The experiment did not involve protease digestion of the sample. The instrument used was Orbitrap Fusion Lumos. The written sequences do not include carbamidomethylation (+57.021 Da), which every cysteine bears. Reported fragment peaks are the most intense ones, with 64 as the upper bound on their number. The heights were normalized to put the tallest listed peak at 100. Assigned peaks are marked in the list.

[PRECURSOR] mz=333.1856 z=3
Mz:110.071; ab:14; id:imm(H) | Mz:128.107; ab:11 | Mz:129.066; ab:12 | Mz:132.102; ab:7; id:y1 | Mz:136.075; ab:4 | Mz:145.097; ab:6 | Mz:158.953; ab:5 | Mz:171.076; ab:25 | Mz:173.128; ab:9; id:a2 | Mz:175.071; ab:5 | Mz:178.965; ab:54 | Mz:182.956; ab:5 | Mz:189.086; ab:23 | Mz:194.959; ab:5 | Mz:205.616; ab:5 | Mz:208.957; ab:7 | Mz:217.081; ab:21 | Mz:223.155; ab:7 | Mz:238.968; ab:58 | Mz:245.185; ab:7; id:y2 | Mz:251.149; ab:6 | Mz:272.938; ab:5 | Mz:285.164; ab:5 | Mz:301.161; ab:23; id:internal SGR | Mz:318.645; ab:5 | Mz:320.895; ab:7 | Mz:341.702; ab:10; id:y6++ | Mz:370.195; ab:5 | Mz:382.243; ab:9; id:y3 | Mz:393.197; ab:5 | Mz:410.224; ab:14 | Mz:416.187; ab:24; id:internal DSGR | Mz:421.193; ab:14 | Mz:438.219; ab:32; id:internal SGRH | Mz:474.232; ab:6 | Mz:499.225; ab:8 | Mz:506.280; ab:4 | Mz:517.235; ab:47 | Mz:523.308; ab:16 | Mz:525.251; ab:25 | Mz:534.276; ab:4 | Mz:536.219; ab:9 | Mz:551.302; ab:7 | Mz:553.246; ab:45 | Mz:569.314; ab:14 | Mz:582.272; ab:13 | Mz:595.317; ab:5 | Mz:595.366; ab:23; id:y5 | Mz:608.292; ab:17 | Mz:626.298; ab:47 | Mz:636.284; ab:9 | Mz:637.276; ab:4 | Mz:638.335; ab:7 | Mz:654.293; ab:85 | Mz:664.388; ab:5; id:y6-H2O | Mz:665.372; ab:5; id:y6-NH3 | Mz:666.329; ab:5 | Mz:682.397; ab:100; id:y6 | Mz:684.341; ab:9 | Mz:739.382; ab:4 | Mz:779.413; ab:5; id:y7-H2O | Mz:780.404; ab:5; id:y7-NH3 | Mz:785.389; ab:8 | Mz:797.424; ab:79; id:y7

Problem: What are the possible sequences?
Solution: VTDSGRHIL (confidence 0.99)

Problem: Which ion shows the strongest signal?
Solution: The peak at m/z 682.397 comes from y6, that is, the last 6 residues (SGRHIL), charge 1+.

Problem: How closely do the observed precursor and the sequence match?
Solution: The calculated m/z equals 333.1857; accordingly, the error equals -0.3 ppm.

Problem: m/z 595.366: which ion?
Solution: It is y5 at m/z 595.366: the last 5 residues (GRHIL), charge 1+.

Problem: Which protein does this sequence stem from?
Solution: Splicing regulator SDE2 (SDE2, Q6IQ49, Homo sapiens), residues 286 to 294.